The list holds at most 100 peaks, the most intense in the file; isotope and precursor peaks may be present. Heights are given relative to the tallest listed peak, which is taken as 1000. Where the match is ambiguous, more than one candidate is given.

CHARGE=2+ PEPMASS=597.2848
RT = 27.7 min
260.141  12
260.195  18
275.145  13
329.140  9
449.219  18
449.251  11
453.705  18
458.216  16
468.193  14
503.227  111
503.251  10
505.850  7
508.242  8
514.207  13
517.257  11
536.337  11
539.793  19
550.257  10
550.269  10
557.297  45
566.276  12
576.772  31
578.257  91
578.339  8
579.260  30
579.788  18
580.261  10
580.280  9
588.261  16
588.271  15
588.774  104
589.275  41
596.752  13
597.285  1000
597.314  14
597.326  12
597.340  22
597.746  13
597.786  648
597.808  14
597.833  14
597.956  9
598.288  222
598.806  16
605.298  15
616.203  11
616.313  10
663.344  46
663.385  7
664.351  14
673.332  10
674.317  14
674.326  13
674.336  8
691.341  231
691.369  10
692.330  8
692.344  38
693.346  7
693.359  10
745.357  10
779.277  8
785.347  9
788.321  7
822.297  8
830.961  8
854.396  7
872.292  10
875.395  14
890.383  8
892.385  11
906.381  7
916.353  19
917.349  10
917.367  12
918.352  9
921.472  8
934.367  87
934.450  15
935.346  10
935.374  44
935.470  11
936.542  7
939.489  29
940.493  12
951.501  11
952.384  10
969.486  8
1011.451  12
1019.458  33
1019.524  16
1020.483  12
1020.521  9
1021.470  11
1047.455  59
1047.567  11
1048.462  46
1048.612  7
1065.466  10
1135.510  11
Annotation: y2 (260.195); y3 (503.227); y4 (616.313); y5 (745.357); b3 (449.219); b4 (578.257); b5 (691.341); b6 (934.367); b7 (1047.455); y7-H2O (1019.458); b5-H2O (673.332); b5-NH3 (674.317); b6-H2O (916.353); a5 (663.344); a6 (906.381); parent-H2O++ (588.271); parent-NH3++ (588.774); parent++ (597.285); b4 13C (579.260); b4 13C2 (580.261); parent-NH3++ 13C (589.275); a5 13C (664.351); b5-H2O 13C (674.336); b5 13C (692.344); b5 13C2 (693.346); b6-H2O 13C (917.349); b6-H2O 13C2 (918.352); b6 13C (935.374); b7 13C (1048.462)
Sequence: RYEEIY[Phospho]LK
Confidence in the match: confident
Modifications: phosphorylation on Y6
Monoisotopic mass: 1192.5529 Da
Mass error: +1.8 ppm
Share of listed intensity explained: 55%
Backbone bonds with an ion: 5 of 7
Protein: Retinoblastoma-associated protein (RB1, P06400)
Location: 320-327

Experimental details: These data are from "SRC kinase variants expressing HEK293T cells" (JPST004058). Sample: Homo sapiens. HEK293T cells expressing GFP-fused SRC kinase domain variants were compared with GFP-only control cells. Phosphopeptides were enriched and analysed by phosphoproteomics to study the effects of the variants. Conditions of this sample: strain: HEK293T; material: cell lysate; extract: TiO2 phosphopeptide enrichment. Protein digestion was performed with trypsin.